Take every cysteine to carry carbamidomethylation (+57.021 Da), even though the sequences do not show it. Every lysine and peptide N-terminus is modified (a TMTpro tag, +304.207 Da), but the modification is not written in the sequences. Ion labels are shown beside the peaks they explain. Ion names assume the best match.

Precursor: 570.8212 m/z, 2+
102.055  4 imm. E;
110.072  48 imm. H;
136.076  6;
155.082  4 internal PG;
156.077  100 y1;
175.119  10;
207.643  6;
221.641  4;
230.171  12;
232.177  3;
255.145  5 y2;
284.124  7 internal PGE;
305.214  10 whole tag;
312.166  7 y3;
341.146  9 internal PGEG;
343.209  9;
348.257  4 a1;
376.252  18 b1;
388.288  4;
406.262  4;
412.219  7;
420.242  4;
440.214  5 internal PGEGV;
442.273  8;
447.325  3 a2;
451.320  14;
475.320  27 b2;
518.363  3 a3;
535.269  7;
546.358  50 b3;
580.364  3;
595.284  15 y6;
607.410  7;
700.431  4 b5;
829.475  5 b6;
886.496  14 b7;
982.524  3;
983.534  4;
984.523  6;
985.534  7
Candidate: AVAPGEGVH (secure)
Molecular formula: C44[13C]7H82N12[15N]2O15 | Intensity explained: 73% | Bond coverage: 7 of 8 | Measured neutral mass: 1139.628 Da | Order not shown by the fragments: P4-G5

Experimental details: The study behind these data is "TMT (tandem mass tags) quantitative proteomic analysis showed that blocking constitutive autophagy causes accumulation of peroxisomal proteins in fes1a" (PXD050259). organism=Arabidopsis thaliana. Sample details: material: seedlings; medium: MS solid medium. The peptides come from proteins digested with trypsin. Spectra were recorded on Q Exactive HF using HCD fragmentation.